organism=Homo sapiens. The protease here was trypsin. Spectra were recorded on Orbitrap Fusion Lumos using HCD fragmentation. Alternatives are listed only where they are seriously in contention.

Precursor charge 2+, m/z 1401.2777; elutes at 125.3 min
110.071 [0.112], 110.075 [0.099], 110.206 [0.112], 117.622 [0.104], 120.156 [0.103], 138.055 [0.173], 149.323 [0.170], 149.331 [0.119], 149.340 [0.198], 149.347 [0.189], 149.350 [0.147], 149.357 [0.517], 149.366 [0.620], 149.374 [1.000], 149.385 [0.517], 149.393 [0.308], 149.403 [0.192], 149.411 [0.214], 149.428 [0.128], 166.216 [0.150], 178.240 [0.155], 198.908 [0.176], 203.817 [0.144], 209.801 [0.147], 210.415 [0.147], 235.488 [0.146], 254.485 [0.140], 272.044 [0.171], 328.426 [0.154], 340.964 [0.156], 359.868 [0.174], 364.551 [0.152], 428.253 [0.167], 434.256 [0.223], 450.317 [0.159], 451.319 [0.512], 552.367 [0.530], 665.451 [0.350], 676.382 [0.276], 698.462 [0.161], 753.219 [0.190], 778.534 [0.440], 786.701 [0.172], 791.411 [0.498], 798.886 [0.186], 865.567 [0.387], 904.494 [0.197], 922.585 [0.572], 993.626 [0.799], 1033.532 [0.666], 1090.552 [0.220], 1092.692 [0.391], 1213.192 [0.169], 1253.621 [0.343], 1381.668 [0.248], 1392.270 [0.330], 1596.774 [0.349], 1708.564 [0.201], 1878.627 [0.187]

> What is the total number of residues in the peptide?
20 residues.

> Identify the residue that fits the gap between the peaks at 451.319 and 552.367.
A residue mass of 101.048, that of threonine (T), matches the observed gap of 101.048.

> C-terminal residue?
Lysine (K).

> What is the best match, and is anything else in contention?
[TMTpro]-ELEDLEGYQNTIVAGSLITK[TMTpro]
Certainty: 99%

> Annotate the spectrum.
428.253: int NTIV
434.256: b(1)
451.319: y(1)
552.367: y(2)
665.451: y(3)
676.382: b(3)
778.534: y(4)
791.411: b(4)
865.567: y(5)
904.494: b(5)
922.585: y(6)
993.626: y(7)
1033.532: b(6)
1090.552: b(7)
1092.692: y(8)
1253.621: b(8)
1381.668: b(9)
1392.270: precursor-H2O^2+
1596.774: b(11)